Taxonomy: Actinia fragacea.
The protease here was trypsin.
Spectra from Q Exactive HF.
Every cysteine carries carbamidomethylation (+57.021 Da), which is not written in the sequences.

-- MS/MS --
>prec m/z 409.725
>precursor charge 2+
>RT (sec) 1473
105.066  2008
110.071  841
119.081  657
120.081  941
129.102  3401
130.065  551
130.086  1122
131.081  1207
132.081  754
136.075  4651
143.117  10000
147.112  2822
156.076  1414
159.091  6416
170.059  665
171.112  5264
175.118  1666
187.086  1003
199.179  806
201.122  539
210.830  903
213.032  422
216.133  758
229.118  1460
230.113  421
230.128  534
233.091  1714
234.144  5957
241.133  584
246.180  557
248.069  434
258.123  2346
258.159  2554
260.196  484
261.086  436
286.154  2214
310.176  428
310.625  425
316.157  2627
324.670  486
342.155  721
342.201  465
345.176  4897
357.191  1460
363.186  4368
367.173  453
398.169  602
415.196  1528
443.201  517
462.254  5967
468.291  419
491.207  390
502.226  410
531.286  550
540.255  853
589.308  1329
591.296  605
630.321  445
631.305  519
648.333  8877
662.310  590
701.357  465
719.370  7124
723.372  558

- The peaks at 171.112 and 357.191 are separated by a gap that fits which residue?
  Observed 186.079, residue mass 186.079, matched to tryptophan (W).

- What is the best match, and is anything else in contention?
  VAWVESK (confidence 0.99)

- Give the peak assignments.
  - 129.10: y1-H2O
- 130.09: y1-NH3
- 143.12: a2
- 147.11: y1
- 159.09: imm W
- 171.11: b2
- 201.12: int(VE-CO)
- 216.13: y2-H2O
- 229.12: int(VE)
- 230.13: int(AW-CO)
- 234.14: y2
- 258.12: int(AW)
- 258.16: int(WV-CO)
- 286.15: int(WV)
- 316.16: y5-NH3^2
- 324.67: y5^2
- 345.18: y3-H2O
- 357.19: b3
- 363.19: y3
- 415.20: int(WVE)
- 462.25: y4
- 502.23: int(WVES)
- 630.32: y5-H2O
- 631.31: y5-NH3
- 648.33: y5
- 701.36: y6-H2O
- 719.37: y6

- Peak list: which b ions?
  b2 and b3.